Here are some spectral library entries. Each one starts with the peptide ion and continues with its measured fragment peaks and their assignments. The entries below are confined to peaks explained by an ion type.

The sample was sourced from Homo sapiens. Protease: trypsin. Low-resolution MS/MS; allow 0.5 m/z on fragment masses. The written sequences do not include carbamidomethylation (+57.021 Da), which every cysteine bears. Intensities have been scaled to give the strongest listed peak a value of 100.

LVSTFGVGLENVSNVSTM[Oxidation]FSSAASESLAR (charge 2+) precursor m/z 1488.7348
662.52 ... 10% y6
804.56 ... 8% y8
1125.75 ... 33% y11
1126.80 ... 12% y11 isotope
1215.47 ... 33% y24++
1216.85 ... 16% b12
1373.67 ... 45% y13
1374.81 ... 9% y13 isotope
1382.74 ... 14% y27++
1460.84 ... 100% y14
1461.85 ... 46% y14 isotope
1516.80 ... 18% b15
1673.82 ... 12% y16
1760.95 ... 81% y17
1851.92 ... 7% b18
1974.29 ... 12% y19
P(correct): 0.99

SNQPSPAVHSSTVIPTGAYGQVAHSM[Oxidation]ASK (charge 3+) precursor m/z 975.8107
664.14 ... 14% b7-H2O or y20-H2O+++
676.29 ... 12% y6
747.20 ... 36% y7
760.97 ... 71% y15++
764.32 ... 17% b8-NH3
846.50 ... 23% y8
866.42 ... 100% b18++
867.15 ... 26% y17++
918.48 ... 44% b9
948.43 ... 42% b19++
1031.29 ... 20% y10 or b21-H2O++
1040.85 ... 18% b21++
1073.23 ... 44% y21++
1090.31 ... 27% b22++
1122.73 ... 20% y22++
1194.49 ... 45% y11
1195.54 ... 17% y11 isotope
1206.92 ... 32% y24++
1299.07 ... 88% y26++
1405.60 ... 83% b14
1406.68 ... 43% b14 isotope
1520.64 ... 47% y15
1521.68 ... 17% y15 isotope
P(correct): 0.99